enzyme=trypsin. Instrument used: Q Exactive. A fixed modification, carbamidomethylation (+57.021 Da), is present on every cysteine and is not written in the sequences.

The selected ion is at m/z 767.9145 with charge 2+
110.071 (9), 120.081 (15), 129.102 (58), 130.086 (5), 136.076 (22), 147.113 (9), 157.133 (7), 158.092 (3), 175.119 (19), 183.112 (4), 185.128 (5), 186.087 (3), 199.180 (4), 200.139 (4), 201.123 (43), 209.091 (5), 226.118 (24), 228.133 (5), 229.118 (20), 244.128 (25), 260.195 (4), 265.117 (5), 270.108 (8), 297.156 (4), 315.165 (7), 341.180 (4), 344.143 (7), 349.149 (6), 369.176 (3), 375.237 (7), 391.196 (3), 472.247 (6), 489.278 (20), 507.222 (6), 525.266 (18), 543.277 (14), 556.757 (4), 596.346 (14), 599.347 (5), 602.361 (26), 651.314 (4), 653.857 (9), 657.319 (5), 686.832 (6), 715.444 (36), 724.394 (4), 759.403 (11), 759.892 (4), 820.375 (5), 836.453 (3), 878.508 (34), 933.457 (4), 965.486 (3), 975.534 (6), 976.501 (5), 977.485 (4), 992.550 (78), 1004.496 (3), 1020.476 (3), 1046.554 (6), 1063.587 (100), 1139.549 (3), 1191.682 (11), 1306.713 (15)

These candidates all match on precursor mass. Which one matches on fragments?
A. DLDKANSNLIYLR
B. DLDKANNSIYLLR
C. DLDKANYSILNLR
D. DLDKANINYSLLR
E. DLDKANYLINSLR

Candidate E.

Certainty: 99%
Fragment assignments:
  136.08 Y immonium
  158.09 y1-NH3
  175.12 y1
  186.09 AN internal
  200.14 KA internal
  201.12 a2
  228.13 IN internal
  229.12 b2
  244.13 DK internal
  315.17 DKA internal
  344.14 b3
  349.15 ANY internal
  375.24 y3
  391.20 NYL internal
  489.28 y4
  525.27 b5-H2O
  543.28 b5
  596.35 y10^2
  602.36 y5
  653.86 y11^2
  657.32 b6
  715.44 y6
  759.40 precursor-NH3^2
  820.38 b7
  878.51 y7
  933.46 b8
  975.53 y8-NH3
  992.55 y8
  1046.55 b9
  1063.59 y9
  1191.68 y10
  1306.71 y11